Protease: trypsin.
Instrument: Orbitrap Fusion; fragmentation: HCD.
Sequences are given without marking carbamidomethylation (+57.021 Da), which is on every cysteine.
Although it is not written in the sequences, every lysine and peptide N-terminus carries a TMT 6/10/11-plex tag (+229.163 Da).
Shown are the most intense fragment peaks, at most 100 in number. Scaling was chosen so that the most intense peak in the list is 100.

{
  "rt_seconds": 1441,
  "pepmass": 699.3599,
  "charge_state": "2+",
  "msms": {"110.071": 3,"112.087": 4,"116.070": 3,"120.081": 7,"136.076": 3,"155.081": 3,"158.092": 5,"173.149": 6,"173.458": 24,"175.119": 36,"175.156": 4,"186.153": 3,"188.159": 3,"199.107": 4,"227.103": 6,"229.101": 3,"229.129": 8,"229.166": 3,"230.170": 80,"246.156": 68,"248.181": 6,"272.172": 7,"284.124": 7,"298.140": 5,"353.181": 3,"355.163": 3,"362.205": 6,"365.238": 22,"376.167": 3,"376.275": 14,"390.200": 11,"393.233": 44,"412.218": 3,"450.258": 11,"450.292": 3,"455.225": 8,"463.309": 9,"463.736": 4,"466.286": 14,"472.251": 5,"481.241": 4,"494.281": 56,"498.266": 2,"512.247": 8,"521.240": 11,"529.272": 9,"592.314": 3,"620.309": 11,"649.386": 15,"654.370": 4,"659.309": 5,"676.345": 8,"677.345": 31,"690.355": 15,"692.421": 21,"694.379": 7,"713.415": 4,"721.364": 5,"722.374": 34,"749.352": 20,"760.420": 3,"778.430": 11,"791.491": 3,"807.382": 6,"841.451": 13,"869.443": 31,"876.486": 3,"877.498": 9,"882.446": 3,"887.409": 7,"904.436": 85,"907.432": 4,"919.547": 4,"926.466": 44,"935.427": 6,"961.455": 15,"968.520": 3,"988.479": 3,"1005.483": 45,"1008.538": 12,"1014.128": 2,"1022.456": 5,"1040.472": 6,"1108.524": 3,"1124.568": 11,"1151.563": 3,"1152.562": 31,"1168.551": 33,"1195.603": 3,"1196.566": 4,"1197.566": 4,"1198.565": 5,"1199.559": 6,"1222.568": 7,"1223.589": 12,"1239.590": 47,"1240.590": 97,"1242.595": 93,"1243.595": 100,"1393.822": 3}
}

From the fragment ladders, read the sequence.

Given a precursor m/z of 699.3599 and a charge of 2+, the neutral mass equals 1396.705 Da.

The y-ion series, read from the C-terminus, with a start of 19.018 (water plus a proton):
y1 175.119: +156.101 = R
y2 246.156: +71.037 = A
y4 472.251: +226.095 = a mass that would fit E + P
y5 529.272: +57.021 = G
y6 676.345: +147.073 = F
y7 807.382: +131.037 = M
y8 904.436: +97.054 = P
y9 1005.483: +101.047 = T
Subtracting the last y ion from MH+: 392.23 = Y with the terminal +229.16

b series read N-terminus first; origin at a proton (1.007):
b1 393.233: +392.226 = Y with the terminal +229.16
b2 494.281: +101.048 = T
b4 722.374: +228.093 = a mass that would fit D + L/I, or E + V, or M + P, or N + N
b5 869.443: +147.069 = F
b6 926.466: +57.023 = G
b8 1152.562: +226.096 = a mass that would fit E + P
b9 1223.589: +71.027 = A
Whole peptide (MH+, less water) minus the last b ion: 156.11 = R

Sequence with mass gaps: YTPMFG<226.096>AR.

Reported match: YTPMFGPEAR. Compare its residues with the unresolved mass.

226.096 = PE (calculated 226.095)
Calculated mass 1396.701 Da; observed 1396.705 Da.

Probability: 99%
Ions assigned: 904.436: y8, 230.170: tag ion, 246.156: y2, 494.281: b2, 1005.483: y9, 393.233: b1, 926.466: b6, 175.119: y1, 722.374: b4, 1152.562: b8, 869.443: b5, 365.238: a1, 690.355: precursor-H2O++, 466.286: a2, 841.451: a5, 1223.589: b9, 1124.568: a8, 529.272: y5, 512.247: y5-NH3, 455.225: y4-NH3, 676.345: y6, 229.129: y2-NH3, 694.379: a4, 887.409: y8-NH3, 284.124: int. GPE, 120.081: immonium F, 227.103: int. PE, 807.382: y7, 158.092: y1-NH3, 472.251: y4, 659.309: y6-NH3, 298.140: int. PEA, 112.087: immonium R-NH3, 199.107: int. TP, 136.076: immonium Y, 355.163: int. GPEA, 229.101: int. PM, 1195.603: a9, 376.167: int. PMF, 155.081: int. GP